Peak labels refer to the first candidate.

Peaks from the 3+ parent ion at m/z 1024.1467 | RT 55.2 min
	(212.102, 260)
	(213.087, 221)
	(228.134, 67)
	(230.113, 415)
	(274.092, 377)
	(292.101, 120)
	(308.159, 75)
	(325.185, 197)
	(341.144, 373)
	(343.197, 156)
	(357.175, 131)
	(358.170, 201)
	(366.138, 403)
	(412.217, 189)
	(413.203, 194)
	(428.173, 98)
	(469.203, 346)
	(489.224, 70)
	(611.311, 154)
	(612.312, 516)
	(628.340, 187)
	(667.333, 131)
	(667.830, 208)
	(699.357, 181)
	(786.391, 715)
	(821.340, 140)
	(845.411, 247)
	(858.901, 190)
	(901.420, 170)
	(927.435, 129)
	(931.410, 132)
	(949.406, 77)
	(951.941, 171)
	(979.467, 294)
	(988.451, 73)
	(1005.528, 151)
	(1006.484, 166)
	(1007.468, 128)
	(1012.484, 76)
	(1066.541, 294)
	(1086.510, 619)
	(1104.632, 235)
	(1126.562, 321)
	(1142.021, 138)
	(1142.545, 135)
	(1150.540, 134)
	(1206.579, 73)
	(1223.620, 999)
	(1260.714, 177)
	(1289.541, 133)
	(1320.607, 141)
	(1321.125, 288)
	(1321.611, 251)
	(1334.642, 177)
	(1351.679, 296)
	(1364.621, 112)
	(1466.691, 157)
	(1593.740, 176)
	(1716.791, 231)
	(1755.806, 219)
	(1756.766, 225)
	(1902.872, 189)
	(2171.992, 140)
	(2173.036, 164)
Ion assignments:
212.102 b_2-H2O
213.087 b_2-NH3
230.113 b_2
325.185 b_3-H2O
341.144 int PDQ
343.197 b_3
412.217 b_4-H2O
413.203 b_4-NH3
469.203 int PDQQ
489.224 y_4
612.312 y_11^2
667.333 y_12-H2O^2
667.830 y_12-NH3^2
699.357 y_6
786.391 y_7
858.901 y_15^2
901.420 y_8
951.941 y_16^2
1012.484 y_9-NH3
1086.510 y_19^2
1126.562 y_10
1142.021 y_20-NH3^2
1150.540 y_20^2
1206.579 y_11-NH3
1223.620 y_11
1320.607 y_23^2
1334.642 y_12-NH3
1351.679 y_12
1466.691 y_13
1716.791 y_15
1902.872 y_16
2171.992 y_19
Assignment: QTLSPDQQPTAWSYDQPPKDSPLGPC(cam)R with an M+1 precursor (0.80); alternatively QTLSPDQ(deam)QPTAWSYDQPPKDSPLGPC(cam)R (0.05)
Protein match: Phosphatidylinositol 3,4,5-trisphosphate 5-phosphatase 1 (INPP5D, Q92835)
Location: 931-957
Species: Homo sapiens
Precursor neutral mass: 3069.418 Da (M+1 peak)

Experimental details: The sample analysed here came from Homo sapiens. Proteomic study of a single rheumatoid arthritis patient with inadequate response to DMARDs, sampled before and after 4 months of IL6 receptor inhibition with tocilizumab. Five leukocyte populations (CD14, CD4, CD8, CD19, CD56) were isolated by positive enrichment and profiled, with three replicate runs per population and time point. The protease here was trypsin. Frag. method: HCD.